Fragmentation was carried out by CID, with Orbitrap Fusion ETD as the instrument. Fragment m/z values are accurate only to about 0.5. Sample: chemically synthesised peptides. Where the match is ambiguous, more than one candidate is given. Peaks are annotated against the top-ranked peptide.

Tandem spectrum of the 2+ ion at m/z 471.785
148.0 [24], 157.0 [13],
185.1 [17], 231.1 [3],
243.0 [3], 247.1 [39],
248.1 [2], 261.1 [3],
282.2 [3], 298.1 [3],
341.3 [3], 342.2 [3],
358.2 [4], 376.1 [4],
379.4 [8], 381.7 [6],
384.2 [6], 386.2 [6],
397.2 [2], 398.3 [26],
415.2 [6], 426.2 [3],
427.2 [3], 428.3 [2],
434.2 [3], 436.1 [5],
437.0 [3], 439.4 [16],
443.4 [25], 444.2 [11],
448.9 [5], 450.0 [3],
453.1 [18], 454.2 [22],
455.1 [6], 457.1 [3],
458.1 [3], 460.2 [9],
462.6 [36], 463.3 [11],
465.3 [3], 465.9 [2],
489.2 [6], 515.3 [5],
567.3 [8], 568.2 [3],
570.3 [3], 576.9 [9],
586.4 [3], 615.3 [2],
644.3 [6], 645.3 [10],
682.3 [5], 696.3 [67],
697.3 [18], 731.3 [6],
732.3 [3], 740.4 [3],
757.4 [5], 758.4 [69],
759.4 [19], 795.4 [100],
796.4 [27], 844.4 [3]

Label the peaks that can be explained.
148.0	y1
247.1	y2
376.1	y3
489.2	y4
645.3	y5
758.4	y6
185.1	b2
298.1	b3
454.2	b4
567.3	b5
696.3	b6
795.4	b7
398.3	b7++
358.2	y3-H2O
740.4	y6-H2O
157.0	a2
426.2	a4
462.6	prec-H2O++
455.1	b4 iso1
568.2	b5 iso1
697.3	b6 iso1
759.4	y6 iso1
796.4	b7 iso1

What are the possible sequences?
AILRIEVE
Certainty: 0.99